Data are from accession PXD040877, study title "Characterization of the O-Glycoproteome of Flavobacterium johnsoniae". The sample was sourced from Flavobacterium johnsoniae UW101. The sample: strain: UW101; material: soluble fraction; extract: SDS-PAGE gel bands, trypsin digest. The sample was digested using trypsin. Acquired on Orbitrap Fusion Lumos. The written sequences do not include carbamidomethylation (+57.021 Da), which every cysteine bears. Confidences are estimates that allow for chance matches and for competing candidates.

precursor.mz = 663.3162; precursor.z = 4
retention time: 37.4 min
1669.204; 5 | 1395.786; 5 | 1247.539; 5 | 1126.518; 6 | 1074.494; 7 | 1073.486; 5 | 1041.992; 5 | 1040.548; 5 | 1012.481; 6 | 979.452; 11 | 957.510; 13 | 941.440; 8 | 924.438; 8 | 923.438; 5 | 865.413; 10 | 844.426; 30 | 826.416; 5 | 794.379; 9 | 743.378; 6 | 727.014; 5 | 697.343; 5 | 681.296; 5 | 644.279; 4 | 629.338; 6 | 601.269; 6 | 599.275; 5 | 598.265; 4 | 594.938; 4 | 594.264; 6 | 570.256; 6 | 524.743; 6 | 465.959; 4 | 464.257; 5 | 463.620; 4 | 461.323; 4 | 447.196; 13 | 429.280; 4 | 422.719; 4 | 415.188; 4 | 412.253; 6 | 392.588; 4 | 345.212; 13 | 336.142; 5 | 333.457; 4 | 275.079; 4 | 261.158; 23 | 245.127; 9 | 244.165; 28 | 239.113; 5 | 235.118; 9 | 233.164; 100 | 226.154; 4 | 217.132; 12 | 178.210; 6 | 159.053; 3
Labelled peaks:
y2: 244.165
y3: 345.212
y5: 629.338
y6: 743.378
y7: 844.426
y7^2+: 422.719
y8: 957.510
y18^2+: 1073.486
b2: 261.158
y2-H2O: 226.154
y4-H2O: 464.257
y7-H2O: 826.416
y9-CH4SO: 1040.548
y10-NH3: 1247.539
y11-NH3^2+: 681.296
a2: 233.164
internal-FP-CO: 217.132
internal-PH: 235.118
internal-HT: 239.113
internal-FP: 245.127
internal-NC: 275.079
internal-PPHD: 447.196
internal-PPHDF: 594.264
Peptide matches: {"FIFPPHDFSIANCM[+15.9949]ITNFHTPK": 0.90}
Modifications: oxidation on M14
Calculated mass: 2649.2508 Da
Share of listed intensity explained: 64%
Bonds covered: 8 of 21
Source protein: S-adenosylmethionine:tRNA ribosyltransferase-isomerase (queA, A5FMM5)
Position in protein: 288-309
Measured neutral mass: 2649.236 Da
Order taken from the database: F1-I2, F3-P4, P5-M14, F18-H19, P21-K22